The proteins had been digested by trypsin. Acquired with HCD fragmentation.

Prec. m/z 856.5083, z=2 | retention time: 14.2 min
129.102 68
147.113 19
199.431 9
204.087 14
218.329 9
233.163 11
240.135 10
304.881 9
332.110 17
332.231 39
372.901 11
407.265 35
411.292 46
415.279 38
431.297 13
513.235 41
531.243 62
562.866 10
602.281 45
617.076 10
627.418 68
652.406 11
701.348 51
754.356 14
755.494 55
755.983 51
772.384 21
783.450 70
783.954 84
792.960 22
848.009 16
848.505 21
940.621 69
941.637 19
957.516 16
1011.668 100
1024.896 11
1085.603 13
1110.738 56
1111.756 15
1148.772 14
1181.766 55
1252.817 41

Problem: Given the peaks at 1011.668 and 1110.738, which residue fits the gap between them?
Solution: Observed difference: 99.070. Matching residue: valine (V). Residue mass: 99.068.

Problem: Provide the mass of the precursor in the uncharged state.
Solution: Computed: 1711.002 Da. Method: (m/z − 1.00728) × 2.

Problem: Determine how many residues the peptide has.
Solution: The peptide is 17 residues long.

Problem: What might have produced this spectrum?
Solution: SDEKAAVAGKKPVVGKK - secure

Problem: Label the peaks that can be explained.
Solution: 129.102 y1-H2O; 147.113 y1; 332.110 b3; 332.231 y3; 431.297 y4; 513.235 b5-H2O; 531.243 b5; 602.281 b6; 627.418 y6; 701.348 b7; 772.384 b8; 783.450 b16^2+; 783.954 b16^2+ M+1; 848.009 precursor-NH3^2+; 848.505 precursor-NH3^2+ M+1; 940.621 y9; 957.516 b10; 1011.668 y10; 1085.603 b11; 1110.738 y11; 1181.766 y12; 1252.817 y13

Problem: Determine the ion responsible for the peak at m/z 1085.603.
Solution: m/z 1085.603 is labelled b11, which refers to the first 11 residues (SDEKAAVAGKK), charge 1+.